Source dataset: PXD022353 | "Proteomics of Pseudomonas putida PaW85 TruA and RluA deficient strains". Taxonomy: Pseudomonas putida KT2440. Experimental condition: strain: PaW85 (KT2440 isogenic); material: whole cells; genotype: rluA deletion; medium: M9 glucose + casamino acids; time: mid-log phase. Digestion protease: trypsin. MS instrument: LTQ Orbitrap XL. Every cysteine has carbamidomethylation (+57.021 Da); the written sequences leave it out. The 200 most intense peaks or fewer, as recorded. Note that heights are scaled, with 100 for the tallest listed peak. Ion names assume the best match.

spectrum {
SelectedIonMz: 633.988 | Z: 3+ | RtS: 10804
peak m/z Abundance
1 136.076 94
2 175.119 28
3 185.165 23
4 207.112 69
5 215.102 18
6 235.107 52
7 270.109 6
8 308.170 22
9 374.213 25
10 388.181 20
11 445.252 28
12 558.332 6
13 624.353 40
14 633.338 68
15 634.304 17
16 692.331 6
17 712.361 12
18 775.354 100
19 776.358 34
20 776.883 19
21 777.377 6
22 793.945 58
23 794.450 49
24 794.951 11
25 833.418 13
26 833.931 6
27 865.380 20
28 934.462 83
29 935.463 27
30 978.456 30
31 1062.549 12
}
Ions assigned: 175.119 y1 +R, 934.462 y7, 1062.549 y8 +K, 712.361 y11++ +DFV, 776.883 y12++ +E, 833.418 y13++ +L, 235.107 b2 +YA, 207.112 a2, 136.076 Imm-Y, 935.463 y7 13C
Possible identities:
1. YALEDFVKPYQLEER - 0.90
Chemical formula: C88H130N20O27
Cleavages seen: 6 of 14
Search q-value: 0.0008
Protein match: Protein-methionine-sulfoxide reductase catalytic subunit MsrP (msrP, Q88DZ2)
Location: 132-146
Organism: Pseudomonas putida
Measured neutral mass: 1898.942 Da